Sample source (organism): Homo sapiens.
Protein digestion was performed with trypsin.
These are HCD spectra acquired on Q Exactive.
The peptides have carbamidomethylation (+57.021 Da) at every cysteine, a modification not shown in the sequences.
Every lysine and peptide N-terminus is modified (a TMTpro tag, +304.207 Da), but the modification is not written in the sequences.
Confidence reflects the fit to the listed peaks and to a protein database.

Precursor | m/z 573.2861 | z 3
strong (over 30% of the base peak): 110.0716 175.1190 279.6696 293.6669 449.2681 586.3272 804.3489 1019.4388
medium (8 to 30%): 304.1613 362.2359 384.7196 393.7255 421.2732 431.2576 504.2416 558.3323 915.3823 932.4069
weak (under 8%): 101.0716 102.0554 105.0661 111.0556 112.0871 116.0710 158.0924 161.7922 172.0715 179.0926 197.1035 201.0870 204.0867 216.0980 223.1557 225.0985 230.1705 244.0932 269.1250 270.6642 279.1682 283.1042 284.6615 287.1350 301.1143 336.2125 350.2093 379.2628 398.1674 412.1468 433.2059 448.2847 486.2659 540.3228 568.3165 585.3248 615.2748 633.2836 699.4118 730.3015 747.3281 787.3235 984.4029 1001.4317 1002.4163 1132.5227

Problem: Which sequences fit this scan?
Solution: GSHISQGNEAEER
Confidence in the match: near certain
Lower-ranked matches: none in contention

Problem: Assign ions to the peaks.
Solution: immonium Q (101.0716), immonium E (102.0554), immonium H (110.0716), immonium R-17 (112.0871), y1-17 (158.0924), int GN (172.0715), y1 (175.1190), int SH-28 (197.1035), int EA (201.0870), int SQ (216.0980), int SH (225.0985), int NE (244.0932), int GNE-18 (283.1042), b3-18^2 (284.6615), y2-17 (287.1350), b3^2 (293.6669), int GNE (301.1143), y2 (304.1613), b4^2 (350.2093), b1 (362.2359), b5-18^2 (384.7196), b5^2 (393.7255), a2 (421.2732), b2-18 (431.2576), y3 (433.2059), b2 (449.2681), b7^2 (486.2659), y4 (504.2416), a3 (558.3323), b3-18 (568.3165), b3 (586.3272), y5-18 (615.2748), y5 (633.2836), b4 (699.4118), y6-17 (730.3015), y6 (747.3281), y7-17 (787.3235), y7 (804.3489), y8-17 (915.3823), y8 (932.4069), y9-18 (1001.4317), y9-17 (1002.4163), y9 (1019.4388), y10 (1132.5227)